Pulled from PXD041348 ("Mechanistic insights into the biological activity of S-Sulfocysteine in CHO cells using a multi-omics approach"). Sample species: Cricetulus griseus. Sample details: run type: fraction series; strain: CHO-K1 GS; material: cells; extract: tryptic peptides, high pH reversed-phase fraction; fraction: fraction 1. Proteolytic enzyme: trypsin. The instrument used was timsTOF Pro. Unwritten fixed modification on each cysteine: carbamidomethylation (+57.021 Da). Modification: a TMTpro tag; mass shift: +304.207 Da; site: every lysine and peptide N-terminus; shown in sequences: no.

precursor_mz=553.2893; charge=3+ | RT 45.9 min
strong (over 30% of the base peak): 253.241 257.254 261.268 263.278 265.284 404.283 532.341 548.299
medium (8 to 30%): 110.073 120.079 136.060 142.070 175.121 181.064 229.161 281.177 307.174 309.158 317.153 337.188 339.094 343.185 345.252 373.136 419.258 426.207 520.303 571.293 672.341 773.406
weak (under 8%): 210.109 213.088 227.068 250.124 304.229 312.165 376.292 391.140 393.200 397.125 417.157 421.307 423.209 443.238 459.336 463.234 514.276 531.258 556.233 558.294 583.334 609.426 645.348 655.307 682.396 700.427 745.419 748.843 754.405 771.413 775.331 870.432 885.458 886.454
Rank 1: NEPQNVTGAPGRN [0.99]
Modifications: only the fixed ones
Molecular formula: C62[13C]7H113N21[15N]2O24
Calculated monoisotopic mass: 1656.8504 Da
Matched intensity: 16%
Cleavages seen: 9 of 12
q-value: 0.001
From protein: small monomeric GTPase (Rab5c, G3HLW5)
Measured neutral mass: 1656.846 Da
Termini: one end was not made by the enzyme
Matched peaks:
548.299: b2
419.258: b1
571.293: y6
672.341: y7
773.406: b4
520.303: a2
426.207: y4-NH3
771.413: y8
645.348: b3
885.458: y9
443.238: y4
514.276: y5
754.405: b12-H2O^2+
745.419: a4
655.307: y7-NH3
870.432: b5-NH3